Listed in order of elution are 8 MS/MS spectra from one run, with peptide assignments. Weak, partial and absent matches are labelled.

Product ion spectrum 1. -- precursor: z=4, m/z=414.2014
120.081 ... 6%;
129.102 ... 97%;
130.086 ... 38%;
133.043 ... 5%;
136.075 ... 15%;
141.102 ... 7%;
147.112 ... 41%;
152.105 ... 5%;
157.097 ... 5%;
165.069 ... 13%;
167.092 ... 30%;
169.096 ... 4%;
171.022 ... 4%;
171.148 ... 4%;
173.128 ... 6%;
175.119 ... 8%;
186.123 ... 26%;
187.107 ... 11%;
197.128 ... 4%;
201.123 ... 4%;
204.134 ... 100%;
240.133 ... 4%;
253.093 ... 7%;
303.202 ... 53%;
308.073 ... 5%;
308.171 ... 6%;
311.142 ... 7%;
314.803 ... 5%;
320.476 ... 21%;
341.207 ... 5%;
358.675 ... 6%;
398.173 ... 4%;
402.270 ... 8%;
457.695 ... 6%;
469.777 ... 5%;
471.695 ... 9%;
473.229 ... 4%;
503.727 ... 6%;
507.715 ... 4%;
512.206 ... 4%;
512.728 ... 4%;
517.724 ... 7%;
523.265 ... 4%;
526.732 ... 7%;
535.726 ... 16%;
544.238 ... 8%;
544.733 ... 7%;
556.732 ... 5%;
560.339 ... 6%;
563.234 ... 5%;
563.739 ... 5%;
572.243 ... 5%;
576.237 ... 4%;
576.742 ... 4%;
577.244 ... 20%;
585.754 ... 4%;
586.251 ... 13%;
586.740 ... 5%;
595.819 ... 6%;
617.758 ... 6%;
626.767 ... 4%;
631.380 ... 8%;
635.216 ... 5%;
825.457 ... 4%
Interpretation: M(+15.99)C(+57.02)GVDHIH(+57.02)AGTVVGK, 85%
Peak assignments:
  129.102 y1-18
  130.086 y1-17
  133.043 C(cam) immonium
  147.112 y1
  152.105 y3(2+)
  157.097 GV internal
  173.128 TV-28 internal
  186.123 y2-18
  187.107 y2-17
  201.123 TV internal
  204.134 y2
  253.093 DH internal
  303.202 y3
  308.073 b2
  308.171 IH(+57.02) internal
  402.270 y4
  469.777 y9(2+)
  512.206 b8(2+)
  560.339 y6
  576.237 b10(2+)
  576.742 b10(2+) 13C
  595.819 y11(2+)
  617.758 b11-18(2+)
  626.767 b11(2+)
  631.380 y7
  825.457 y8

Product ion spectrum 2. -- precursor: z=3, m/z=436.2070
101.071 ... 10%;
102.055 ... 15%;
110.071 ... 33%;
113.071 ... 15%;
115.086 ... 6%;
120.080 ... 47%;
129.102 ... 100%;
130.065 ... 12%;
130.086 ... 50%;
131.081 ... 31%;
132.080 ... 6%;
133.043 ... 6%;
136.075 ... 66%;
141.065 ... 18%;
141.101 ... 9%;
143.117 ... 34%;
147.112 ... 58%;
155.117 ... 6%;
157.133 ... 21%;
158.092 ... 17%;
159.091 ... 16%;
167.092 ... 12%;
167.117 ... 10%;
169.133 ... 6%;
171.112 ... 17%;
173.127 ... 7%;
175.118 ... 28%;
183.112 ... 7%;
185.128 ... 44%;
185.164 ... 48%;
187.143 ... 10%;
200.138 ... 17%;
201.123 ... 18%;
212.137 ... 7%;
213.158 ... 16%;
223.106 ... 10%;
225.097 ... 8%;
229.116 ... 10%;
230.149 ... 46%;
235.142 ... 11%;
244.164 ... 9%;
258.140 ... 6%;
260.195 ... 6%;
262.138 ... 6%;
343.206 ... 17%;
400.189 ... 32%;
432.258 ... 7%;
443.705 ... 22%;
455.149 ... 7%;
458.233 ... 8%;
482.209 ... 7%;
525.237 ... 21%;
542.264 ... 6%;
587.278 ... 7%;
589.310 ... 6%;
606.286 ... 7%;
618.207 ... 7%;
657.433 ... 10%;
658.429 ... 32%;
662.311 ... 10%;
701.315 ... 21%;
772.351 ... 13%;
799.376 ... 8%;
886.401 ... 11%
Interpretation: (+57.02)-TVYSHDDWVK, 60%
Peak assignments:
  110.071 H immonium
  129.102 y1-18
  130.086 y1-17
  131.081 a1
  136.075 Y immonium
  147.112 y1
  159.091 W immonium
  230.149 a2
  258.140 b2
  400.189 y6(2+)
  432.258 y3
  443.705 y7(2+)
  455.149 SHDD internal
  525.237 y8(2+)
  662.311 y5
  799.376 y6
  886.401 y7

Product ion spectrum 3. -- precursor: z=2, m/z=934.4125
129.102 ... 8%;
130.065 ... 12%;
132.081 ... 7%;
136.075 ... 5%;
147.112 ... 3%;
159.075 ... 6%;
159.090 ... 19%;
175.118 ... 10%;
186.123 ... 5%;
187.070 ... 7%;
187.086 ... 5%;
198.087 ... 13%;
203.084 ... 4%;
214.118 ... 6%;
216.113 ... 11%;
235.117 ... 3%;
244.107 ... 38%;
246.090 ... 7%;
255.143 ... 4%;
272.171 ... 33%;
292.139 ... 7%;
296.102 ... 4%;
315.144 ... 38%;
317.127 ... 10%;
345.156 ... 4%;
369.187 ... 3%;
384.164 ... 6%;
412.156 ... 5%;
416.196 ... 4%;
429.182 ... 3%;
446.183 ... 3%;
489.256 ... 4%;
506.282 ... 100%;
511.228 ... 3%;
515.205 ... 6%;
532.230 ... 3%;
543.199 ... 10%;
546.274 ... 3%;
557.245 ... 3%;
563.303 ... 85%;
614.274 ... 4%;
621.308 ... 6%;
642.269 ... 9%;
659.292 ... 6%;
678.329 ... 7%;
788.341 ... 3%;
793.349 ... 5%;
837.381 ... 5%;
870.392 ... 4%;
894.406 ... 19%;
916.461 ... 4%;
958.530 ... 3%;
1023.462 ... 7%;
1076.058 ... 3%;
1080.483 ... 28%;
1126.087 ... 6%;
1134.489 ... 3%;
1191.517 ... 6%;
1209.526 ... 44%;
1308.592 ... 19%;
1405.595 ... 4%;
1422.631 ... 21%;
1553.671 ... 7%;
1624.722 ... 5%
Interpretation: GWAMNVEWTDDPH(+57.02)PR, 35%; alternatively GWAMNVEWTDD(+57.02)PHPR, 20%; alternatively GWAMNVEWTD(+57.02)DPHPR, 20%
The peaks do not settle the modification site.
Peak assignments, taking the likeliest candidate:
  159.090 W immonium
  175.118 y1
  186.123 NV-28 internal
  203.084 AM internal
  214.118 NV internal
  216.113 a2
  244.107 b2
  246.090 MN internal
  255.143 y2-17
  272.171 y2
  292.139 PH(+57.02) internal
  315.144 b3
  317.127 AMN internal
  345.156 MNV internal
  416.196 AMNV internal
  446.183 b4
  532.230 y8-17(2+)
  543.199 b5-17
  546.274 y4-17
  563.303 y4
  642.269 b6-17
  659.292 b6
  678.329 y5
  788.341 b7
  793.349 y6
  894.406 y7
  1080.483 y8
  1191.517 y9-18
  1209.526 y9
  1308.592 y10
  1405.595 y11-17
  1422.631 y11
  1553.671 y12
  1624.722 y13

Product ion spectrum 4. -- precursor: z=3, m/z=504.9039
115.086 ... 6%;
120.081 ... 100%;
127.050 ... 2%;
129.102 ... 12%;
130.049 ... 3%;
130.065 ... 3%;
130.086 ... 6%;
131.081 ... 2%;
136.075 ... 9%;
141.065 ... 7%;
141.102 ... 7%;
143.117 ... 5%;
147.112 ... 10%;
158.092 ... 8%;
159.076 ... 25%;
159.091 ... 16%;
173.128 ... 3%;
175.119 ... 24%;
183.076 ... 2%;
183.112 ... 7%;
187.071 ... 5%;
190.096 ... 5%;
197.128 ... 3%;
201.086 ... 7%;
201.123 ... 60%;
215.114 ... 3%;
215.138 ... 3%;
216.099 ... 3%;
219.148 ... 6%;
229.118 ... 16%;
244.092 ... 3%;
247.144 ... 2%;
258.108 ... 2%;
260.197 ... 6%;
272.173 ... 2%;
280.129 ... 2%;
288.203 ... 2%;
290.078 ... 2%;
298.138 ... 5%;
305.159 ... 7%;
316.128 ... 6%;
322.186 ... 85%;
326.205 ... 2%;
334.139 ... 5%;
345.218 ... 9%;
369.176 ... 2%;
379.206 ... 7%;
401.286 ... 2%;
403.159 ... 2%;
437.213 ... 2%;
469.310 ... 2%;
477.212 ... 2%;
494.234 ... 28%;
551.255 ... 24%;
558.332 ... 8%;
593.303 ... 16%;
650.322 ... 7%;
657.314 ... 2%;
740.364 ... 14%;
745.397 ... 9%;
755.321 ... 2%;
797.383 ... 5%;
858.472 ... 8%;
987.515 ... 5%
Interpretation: DLTGEAE(+57.02)FVGDFR, 35%; alternatively DLTGE(+57.02)AEFVGDFR, 30%
The peaks do not settle the modification site.
Peak assignments, taking the likeliest candidate:
  120.081 F immonium
  131.081 TG-28 internal
  141.065 TG-18 internal
  158.092 y1-17
  159.076 TG internal
  175.119 y1
  183.076 EA-18 internal
  187.071 GE internal
  197.128 LT-18 internal
  201.086 EA internal
  201.123 a2
  215.138 LT internal
  219.148 FV-28 internal
  229.118 b2
  247.144 FV internal
  258.108 AE(+57.02) internal
  305.159 y2-17
  316.128 E(+57.02)F-18 internal
  322.186 y2
  334.139 E(+57.02)F internal
  369.176 b4-18
  437.213 y3
  477.212 y4-17
  494.234 y4
  593.303 y5
  740.364 y6
  755.321 b7-18

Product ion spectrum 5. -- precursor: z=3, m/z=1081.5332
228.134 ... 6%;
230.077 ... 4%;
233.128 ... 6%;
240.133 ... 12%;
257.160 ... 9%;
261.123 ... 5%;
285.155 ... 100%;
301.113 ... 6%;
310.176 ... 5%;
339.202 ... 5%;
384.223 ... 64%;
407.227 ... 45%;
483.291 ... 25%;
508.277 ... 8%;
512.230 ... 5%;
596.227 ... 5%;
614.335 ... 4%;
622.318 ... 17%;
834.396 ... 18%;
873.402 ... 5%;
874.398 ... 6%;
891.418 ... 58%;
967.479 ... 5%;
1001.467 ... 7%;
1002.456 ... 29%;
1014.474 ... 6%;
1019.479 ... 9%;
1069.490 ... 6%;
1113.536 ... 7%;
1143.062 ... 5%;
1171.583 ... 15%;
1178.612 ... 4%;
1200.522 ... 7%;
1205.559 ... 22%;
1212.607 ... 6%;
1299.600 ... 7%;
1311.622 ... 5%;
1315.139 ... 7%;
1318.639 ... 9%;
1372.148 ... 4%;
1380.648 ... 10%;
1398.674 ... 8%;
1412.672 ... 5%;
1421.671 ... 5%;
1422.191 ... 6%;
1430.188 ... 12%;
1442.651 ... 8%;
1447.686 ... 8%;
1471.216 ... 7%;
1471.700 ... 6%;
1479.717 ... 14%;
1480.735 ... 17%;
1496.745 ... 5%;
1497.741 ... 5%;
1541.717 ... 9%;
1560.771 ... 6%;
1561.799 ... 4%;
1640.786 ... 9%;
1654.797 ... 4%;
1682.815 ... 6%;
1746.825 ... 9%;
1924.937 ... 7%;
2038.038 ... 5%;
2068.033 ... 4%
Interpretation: (+57.02)-VQVVMNTEGRPLDADIELWQGPDNTPYK, 70%
Peak assignments:
  228.134 QV internal
  230.077 DN internal
  233.128 PY-28 internal
  257.160 a2
  261.123 PY internal
  285.155 b2
  310.176 y2
  384.223 b3
  407.227 y3
  483.291 b4
  508.277 y4
  614.335 b5
  622.318 y5
  834.396 y7
  873.402 y8-18
  874.398 y8-17
  891.418 y8
  1001.467 y9-18
  1002.456 y9-17
  1019.479 y9
  1143.062 y20(2+)
  1171.583 b10
  1205.559 y10
  1315.139 y23(2+)
  1318.639 y11
  1372.148 y24-17(2+)
  1380.648 y24(2+)
  1421.671 y25-17(2+)
  1430.188 y25(2+)
  1447.686 y12
  1471.216 y26-17(2+)
  1479.717 y26(2+)
  1496.745 b13
  1497.741 b13 13C
  1560.771 y13
  1682.815 b15
  1746.825 y15
  1924.937 b17
  2038.038 b18

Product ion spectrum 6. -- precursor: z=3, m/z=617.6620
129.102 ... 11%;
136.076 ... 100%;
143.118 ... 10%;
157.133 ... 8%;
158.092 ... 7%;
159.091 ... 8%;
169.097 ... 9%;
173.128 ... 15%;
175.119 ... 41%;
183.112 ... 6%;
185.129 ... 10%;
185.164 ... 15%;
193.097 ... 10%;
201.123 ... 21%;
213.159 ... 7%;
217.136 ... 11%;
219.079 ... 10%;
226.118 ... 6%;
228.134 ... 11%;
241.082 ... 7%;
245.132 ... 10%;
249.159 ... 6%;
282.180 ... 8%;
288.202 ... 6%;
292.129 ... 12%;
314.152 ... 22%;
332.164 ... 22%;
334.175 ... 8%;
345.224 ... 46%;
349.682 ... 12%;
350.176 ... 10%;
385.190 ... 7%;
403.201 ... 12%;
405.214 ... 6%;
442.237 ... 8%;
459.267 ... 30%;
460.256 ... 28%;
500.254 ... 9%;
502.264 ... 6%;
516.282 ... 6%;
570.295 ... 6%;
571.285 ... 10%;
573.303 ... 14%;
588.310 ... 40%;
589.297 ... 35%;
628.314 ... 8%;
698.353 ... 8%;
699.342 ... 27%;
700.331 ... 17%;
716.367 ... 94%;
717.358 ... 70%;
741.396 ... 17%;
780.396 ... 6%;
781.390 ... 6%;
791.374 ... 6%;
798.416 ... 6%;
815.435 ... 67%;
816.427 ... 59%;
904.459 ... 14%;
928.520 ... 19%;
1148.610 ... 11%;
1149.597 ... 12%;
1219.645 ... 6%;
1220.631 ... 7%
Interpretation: ISM(+15.99)LAVAGYLVQENGIR at M+1, 75%
Peak assignments:
  136.076 Y immonium
  157.133 LA-28 internal
  158.092 y1-17
  173.128 a2
  175.119 y1
  183.112 b2-18
  185.129 LA internal
  185.164 LV-28 internal
  201.123 b2
  213.159 LV internal
  228.134 VQ internal
  288.202 y2
  292.129 AGY internal
  332.164 M(+15.99)LA internal
  334.175 GYL internal
  345.224 y3
  349.682 y6-18(2+)
  350.176 y6-17(2+)
  405.214 AGYL internal
  442.237 y4-17
  459.267 y4
  570.295 y5-18
  571.285 y5-17
  588.310 y5
  698.353 y6-18
  699.342 y6-17
  716.367 y6
  741.396 b8-18
  798.416 y7-17
  815.435 y7
  816.427 y15-18(2+)
  904.459 b9-18
  928.520 y8
  1148.610 y10
  1219.645 y11

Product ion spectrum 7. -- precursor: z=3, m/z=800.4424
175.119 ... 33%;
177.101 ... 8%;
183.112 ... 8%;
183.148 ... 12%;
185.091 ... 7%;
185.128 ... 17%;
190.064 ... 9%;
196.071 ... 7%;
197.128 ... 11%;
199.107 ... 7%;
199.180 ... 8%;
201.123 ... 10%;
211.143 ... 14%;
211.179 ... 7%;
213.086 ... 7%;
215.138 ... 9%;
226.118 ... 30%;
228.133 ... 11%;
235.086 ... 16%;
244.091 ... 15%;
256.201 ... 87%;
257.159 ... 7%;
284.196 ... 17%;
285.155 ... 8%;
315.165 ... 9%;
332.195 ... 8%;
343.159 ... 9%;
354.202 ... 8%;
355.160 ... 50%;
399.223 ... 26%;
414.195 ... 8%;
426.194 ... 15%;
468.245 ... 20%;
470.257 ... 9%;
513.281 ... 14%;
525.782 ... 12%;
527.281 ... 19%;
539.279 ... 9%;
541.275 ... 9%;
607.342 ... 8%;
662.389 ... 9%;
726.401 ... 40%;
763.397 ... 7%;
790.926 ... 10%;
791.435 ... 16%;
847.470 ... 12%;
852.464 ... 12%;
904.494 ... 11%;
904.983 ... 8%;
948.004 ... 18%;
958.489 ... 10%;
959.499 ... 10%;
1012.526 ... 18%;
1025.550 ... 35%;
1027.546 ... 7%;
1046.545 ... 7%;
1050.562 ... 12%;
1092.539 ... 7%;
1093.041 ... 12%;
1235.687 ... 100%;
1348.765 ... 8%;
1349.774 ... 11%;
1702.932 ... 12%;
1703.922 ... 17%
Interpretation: (+57.02)-LLDAGVAPQEIPLPHEFLINR, 75%
Peak assignments:
  175.119 y1
  228.133 AGV internal
  244.091 DAG internal
  256.201 a2
  284.196 b2
  343.159 DAGV internal
  355.160 PQE internal
  399.223 b3
  426.194 APQE internal
  468.245 PQEI internal
  470.257 b4
  513.281 y8(2+)
  527.281 b5
  662.389 y5
  791.435 y6
  904.494 b9-18
  1025.550 y8
  1235.687 y10
  1348.765 y11
  1349.774 y11 13C
  1702.932 y14
  1703.922 y14 13C

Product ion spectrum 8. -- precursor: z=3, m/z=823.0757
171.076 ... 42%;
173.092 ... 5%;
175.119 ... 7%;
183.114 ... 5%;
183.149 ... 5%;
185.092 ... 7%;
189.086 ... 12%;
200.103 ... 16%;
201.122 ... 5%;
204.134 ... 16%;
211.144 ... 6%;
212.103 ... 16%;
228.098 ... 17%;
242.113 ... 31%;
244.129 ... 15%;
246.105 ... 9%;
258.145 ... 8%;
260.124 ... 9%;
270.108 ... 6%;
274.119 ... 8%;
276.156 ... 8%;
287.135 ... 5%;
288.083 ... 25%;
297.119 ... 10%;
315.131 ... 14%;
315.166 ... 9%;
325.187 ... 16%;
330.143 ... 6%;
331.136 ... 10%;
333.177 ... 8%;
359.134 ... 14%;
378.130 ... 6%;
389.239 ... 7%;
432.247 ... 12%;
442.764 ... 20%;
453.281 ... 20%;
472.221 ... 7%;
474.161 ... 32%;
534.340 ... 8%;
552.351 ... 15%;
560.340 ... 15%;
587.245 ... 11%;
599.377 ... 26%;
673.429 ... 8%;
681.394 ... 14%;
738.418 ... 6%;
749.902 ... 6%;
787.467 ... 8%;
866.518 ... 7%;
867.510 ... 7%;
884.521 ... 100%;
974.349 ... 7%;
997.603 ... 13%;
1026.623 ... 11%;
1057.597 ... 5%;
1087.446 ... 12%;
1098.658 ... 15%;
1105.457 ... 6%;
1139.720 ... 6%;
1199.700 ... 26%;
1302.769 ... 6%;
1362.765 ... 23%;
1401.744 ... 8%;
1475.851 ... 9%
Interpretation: SGTSWD(+57.02)DWLYTTLPNLKVEGK, 35%; alternatively SGTSWDD(+57.02)WLYTTLPNLKVEGK, 35%
The peaks do not settle the modification site.
Peak assignments, taking the likeliest candidate:
  171.076 TS-18 internal
  183.149 LP-28 internal
  189.086 TS internal
  204.134 y2
  211.144 LP internal
  212.103 PN internal
  228.098 b3-18
  274.119 SW internal
  288.083 D(+57.02)D internal
  315.131 b4-18
  315.166 y3-18
  325.187 LPN internal
  333.177 y3
  359.134 WD(+57.02) internal
  432.247 y4
  442.764 y8(2+)
  453.281 PNLK internal
  474.161 WD(+57.02)D internal
  552.351 PNLKV internal
  560.340 y5
  587.245 D(+57.02)DWL internal
  673.429 y6
  681.394 PNLKVE internal
  787.467 y7
  866.518 y8-18
  884.521 y8
  997.603 y9
  1087.446 b9-18
  1098.658 y10
  1105.457 b9
  1199.700 y11
  1362.765 y12
  1475.851 y13

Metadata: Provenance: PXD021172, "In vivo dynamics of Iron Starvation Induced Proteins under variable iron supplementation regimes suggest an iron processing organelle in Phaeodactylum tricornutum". The biological source of the sample is Phaeodactylum tricornutum. Sample conditions: material: cells. Digestion protease: trypsin. The instrument in this experiment was Q Exactive Plus.